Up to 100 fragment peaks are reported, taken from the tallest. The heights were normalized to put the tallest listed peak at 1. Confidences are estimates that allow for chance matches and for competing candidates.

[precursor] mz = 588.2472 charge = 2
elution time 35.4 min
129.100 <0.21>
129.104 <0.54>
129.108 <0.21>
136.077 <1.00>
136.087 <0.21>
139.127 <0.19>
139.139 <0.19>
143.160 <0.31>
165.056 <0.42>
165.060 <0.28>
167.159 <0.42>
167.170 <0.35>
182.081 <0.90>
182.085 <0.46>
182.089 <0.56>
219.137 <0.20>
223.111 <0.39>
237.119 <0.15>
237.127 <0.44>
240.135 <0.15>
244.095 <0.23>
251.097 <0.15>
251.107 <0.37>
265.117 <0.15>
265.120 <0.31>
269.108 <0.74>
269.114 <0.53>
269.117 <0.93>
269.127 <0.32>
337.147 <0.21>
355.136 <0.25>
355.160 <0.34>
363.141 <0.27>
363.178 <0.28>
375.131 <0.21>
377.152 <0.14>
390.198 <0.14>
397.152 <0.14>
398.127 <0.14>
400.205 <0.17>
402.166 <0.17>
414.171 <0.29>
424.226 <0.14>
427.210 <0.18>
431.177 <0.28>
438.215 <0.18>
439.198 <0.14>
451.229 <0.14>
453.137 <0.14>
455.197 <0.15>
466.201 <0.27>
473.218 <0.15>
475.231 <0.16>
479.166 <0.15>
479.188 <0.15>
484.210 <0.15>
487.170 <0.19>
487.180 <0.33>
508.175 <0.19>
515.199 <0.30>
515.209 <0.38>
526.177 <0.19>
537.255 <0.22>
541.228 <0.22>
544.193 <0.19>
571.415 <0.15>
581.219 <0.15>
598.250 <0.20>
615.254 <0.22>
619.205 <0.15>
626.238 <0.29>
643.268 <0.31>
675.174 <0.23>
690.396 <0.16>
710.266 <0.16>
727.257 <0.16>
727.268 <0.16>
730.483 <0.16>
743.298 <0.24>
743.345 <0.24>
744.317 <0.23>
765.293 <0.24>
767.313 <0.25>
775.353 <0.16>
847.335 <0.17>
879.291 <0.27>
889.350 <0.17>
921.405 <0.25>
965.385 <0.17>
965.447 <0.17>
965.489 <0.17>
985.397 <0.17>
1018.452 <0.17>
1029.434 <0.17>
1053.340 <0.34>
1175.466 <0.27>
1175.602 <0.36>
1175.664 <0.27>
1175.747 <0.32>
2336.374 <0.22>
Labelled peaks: imm. Y = 136.077, y1 = 182.081, b2 = 244.095, y2-H2O = 251.107, y2 = 269.114, y3-H2O = 414.171, b4 = 487.180, y4-H2O = 515.209, b5 = 544.193, b6-NH3 = 626.238, b6 = 643.268, b7 = 744.317
Putative peptide: NEQDGVTYSY, 0.99
PTMs: none | Formula: C50H70N12O21 | Intensity explained: 19% | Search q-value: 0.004 | From protein: Serine incorporator 2 (SERINC2, Q96SA4) | Position in protein: 379-388 | Neutral mass: 1174.480 Da

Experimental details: Material from Homo sapiens was analysed. Experimental condition: strain: LCL 721.220; material: B-lymphoblast cell line; genotype: HLA-B*44:02 with tapasin; extract: MHC class I immunoaffinity purified peptides, acid eluted; fraction: 8. No protease step here; the peptides were measured undigested. MS/MS acquired on TripleTOF 5600.